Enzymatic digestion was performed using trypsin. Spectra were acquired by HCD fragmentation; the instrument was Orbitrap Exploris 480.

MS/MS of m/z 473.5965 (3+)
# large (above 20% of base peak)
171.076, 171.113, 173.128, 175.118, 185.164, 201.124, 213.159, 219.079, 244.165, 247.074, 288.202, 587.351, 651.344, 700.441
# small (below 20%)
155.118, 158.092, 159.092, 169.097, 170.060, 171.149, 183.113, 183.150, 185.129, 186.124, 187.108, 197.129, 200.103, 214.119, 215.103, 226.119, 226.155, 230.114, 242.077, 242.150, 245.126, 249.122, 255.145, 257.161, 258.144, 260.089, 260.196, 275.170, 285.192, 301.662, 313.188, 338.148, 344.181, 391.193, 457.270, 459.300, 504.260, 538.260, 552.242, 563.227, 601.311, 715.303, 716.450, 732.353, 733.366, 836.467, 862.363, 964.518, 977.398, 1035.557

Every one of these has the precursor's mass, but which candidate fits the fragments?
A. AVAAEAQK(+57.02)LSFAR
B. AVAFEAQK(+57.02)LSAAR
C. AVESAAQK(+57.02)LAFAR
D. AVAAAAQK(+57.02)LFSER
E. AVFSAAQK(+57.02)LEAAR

D. In terms of matched b and y ions, the counts are 4 for A, 3 for B, 2 for C, 10 for D and 2 for E.

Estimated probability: 0.90
Ions assigned: y1-NH3 158.092, b2 171.113, y1 175.118, b3 242.150, a4 285.192, b4 313.188, y3 391.193, y4 538.260, y5 651.344, y6 836.467, y7 964.518, y8 1035.557